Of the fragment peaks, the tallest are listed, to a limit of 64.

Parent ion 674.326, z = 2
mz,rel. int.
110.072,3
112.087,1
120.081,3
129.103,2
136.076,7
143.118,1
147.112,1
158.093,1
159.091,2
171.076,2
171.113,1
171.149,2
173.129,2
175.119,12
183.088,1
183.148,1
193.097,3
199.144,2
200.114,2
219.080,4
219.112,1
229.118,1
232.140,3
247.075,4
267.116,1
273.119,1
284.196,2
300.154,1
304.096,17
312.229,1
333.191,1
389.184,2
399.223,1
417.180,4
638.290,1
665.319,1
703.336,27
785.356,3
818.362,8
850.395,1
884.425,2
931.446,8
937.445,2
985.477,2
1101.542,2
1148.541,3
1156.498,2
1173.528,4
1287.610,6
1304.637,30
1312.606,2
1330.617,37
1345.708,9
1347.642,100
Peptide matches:
- [Carbamyl]-RYTVFNSFDR [possible]
Precursor neutral mass: 1346.637 Da
Peak labels:
- y1+, 175.119
- y5+, 638.290
- y6+, 785.356
- y7+, 884.425
- y8+, 985.477
- y9+, 1148.541
- b1+, 200.114
- b9+, 1173.528
- y1-NH3+, 158.093
- y2-NH3+, 273.119
- b9-NH3+, 1156.498
- precursor-H2O++, 665.319
- precursor+, 1347.642
- imm R-NH3, 112.087
- imm F, 120.081
- imm Y, 136.076

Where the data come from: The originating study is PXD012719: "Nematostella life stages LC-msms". The sample is from Nematostella vectensis. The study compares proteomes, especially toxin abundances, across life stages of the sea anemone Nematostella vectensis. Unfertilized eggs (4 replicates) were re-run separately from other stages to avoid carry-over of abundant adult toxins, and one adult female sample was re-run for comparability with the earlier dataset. Protease: trypsin. Instrument: Q Exactive. Fragments with a clear isotope pattern were recalculated as singly charged ions.